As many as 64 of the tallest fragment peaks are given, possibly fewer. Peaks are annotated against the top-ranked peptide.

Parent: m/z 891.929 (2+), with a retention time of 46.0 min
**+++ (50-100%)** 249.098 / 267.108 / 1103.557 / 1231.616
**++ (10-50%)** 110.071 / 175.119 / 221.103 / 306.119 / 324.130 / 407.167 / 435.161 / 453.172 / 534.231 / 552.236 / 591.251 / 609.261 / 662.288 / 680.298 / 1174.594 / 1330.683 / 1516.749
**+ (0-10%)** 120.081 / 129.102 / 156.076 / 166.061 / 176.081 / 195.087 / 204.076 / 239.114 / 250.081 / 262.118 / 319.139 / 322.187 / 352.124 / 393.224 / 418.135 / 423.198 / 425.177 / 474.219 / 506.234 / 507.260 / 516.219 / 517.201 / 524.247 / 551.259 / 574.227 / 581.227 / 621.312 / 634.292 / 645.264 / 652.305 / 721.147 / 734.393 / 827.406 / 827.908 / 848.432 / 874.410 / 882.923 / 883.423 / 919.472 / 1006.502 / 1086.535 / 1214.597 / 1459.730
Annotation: 110.071 imm. H | 120.081 imm. F | 175.119 y1 | 195.087 int(HG) | 239.114 a2 | 249.098 b2-H2O | 267.108 b2 | 306.119 b3-H2O | 322.187 y2 | 324.130 b3 | 393.224 y3 | 423.198 int(HGEV) | 425.177 a4 | 435.161 b4-H2O | 453.172 b4 | 524.247 a5 | 534.231 b5-H2O | 552.236 b5 | 591.251 b6-H2O | 609.261 b6 | 621.312 y5 | 652.305 a7 | 662.288 b7-H2O | 680.298 b7 | 734.393 y6 | 827.406 y16^2+ | 827.908 y16^2+ 13C | 848.432 y7 | 882.923 parent-H2O^2+ | 883.423 parent-NH3^2+ | 919.472 y8 | 1006.502 y9 | 1086.535 y10-NH3 | 1103.557 y10 | 1174.594 y11 | 1214.597 y12-NH3 | 1231.616 y12 | 1330.683 y13 | 1459.730 y14 | 1516.749 y15
Peptide matches:
* EHGEVGAPSANLNNAFR (99%)
Theoretical neutral mass: 1781.8445 Da
Intensity explained: 84%
Backbone bonds with an ion: 15 of 16
From protein: FACT complex subunit spt16 (dre4, Q8IRG6)
Protein positions: 613-629
Observed mass: 1781.843 Da
Order not shown by the fragments: none

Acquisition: Species of origin: Drosophila melanogaster. The enzyme used for digestion was trypsin. For these measurements the instrument was Q Exactive and fragmentation was done by HCD.